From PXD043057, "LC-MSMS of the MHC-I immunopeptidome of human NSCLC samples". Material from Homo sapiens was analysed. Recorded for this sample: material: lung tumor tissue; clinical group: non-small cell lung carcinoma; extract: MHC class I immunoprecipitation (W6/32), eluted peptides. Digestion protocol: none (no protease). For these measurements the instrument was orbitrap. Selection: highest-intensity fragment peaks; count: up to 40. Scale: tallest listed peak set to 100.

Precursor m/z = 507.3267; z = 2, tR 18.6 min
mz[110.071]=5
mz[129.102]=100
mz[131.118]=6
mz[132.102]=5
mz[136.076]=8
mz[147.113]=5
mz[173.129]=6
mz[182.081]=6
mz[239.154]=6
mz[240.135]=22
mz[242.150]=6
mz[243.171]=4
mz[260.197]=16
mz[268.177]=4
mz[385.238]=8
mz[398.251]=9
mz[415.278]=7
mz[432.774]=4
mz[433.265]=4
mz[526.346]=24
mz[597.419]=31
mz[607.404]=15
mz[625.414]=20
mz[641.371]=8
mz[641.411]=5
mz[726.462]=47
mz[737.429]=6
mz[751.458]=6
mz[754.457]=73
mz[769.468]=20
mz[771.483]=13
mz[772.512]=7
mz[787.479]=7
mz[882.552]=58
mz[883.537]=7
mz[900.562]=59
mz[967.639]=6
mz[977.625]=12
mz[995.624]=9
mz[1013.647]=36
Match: IQRKVEKL, probability 0.99
Modifications: none; Elemental formula: C45H84N14O12; Calculated mass: 1012.6393 Da; Backbone bonds with an ion: 7 of 7; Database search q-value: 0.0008; Source protein: Exocyst complex component 5 (EXOC5, O00471); Location: 60-67; Neutral mass: 1012.639 Da; Stretches of unproven order: none
Ions assigned: 132.102 y1 | 242.150 b2 | 243.171 y2-NH3 | 260.197 y2 | 398.251 b3 | 432.774 b7-H2O(2+) | 433.265 b7-NH3(2+) | 526.346 b4 | 597.419 a5 | 607.404 b5-H2O | 625.414 b5 | 726.462 a6 | 737.429 b6-NH3 | 754.457 b6 | 882.552 b7 | 883.537 y7-NH3 | 900.562 y7 | 1013.647 prec